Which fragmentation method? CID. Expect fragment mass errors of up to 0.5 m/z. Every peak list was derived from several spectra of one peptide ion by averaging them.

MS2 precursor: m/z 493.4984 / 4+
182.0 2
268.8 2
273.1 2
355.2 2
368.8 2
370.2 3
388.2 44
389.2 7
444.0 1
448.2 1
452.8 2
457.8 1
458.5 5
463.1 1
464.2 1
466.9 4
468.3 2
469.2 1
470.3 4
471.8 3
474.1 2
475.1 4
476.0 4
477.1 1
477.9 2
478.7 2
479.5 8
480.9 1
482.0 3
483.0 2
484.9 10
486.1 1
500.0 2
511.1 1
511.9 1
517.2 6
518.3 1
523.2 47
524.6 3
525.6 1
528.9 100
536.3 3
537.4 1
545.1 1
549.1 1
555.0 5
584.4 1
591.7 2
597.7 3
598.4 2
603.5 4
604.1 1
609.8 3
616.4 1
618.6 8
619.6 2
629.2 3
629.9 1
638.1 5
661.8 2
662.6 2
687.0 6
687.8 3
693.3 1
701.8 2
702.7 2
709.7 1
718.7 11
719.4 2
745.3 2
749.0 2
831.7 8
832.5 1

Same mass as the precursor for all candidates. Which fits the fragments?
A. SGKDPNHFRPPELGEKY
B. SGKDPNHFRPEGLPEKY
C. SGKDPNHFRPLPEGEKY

B. Tally of matched b and y ions: 16 for A, 21 for B and 16 for C.

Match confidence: near certain
Peak annotations: 370.2 b4-H2O; 388.2 b4; 389.2 b4 isotope; 466.9 y8++; 484.9 b5; 528.9 y13+++; 536.3 y4; 537.4 y4 isotope; 618.6 y10++; 661.8 b12++; 687.0 y11++; 718.7 b13++; 719.4 b7-NH3; 831.7 b15++